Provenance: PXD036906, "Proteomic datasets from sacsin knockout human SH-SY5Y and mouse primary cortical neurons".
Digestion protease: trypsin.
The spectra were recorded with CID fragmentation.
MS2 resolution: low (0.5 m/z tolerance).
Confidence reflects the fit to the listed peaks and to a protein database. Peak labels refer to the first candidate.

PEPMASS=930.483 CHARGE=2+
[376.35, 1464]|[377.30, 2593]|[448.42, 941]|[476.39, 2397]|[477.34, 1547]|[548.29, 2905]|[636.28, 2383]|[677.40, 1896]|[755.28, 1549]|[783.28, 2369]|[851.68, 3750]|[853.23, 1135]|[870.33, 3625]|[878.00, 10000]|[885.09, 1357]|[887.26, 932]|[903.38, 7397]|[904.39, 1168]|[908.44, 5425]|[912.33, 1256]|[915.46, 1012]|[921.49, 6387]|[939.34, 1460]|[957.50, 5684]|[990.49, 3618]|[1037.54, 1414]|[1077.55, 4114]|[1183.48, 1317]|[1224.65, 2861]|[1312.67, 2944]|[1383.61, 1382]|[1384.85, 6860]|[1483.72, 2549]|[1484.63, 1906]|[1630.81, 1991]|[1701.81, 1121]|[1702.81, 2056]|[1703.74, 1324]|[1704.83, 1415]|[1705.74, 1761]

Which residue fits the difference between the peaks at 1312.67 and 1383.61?
Observed difference: 70.94. Matching residue: alanine (A). Residue mass: 71.04.

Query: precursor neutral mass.
1858.951 Da, from (m/z − 1.00728) × 2.

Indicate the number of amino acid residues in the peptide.
A total of 12 residues.

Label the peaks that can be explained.
376.35 y1 +K[TMT6plex]; 548.29 y3 +AT; 677.40 y4 +E; 903.38 y6 +PE; 990.49 y7 +S; 1077.55 y8 +S; 1224.65 y9 +F; 1384.85 y10 +C[Carbamidomethyl]; 1483.72 y11 +V; 377.30 b1 +[TMT6plex]-F; 476.39 b2 +V; 636.28 b3 +C[Carbamidomethyl]; 783.28 b4 +F; 870.33 b5 +S; 957.50 b6 +S; 1183.48 b8 +PE; 1312.67 b9 +E; 1383.61 b10 +A; 939.34 b6-H2O; 448.42 a2; 755.28 a4; 921.49 precursor-H2O^2; 904.39 y6 iso1

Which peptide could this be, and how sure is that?
[TMT6plex]-FVC[Carbamidomethyl]FSSPEEATK[TMT6plex]
Estimated probability: 99%

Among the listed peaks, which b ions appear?
b1, b2, b3, b4, b5, b6, b8, b9 and b10.

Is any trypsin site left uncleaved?
No, none.

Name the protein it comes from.
Polyadenylate-binding protein 1 (Pabpc1, P29341), residues 337 to 348; it is shared, with other genes numbering 5.

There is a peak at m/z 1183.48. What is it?
m/z 1183.48 = b8; the first 8 residues (FVCFSSPE), charge 1+.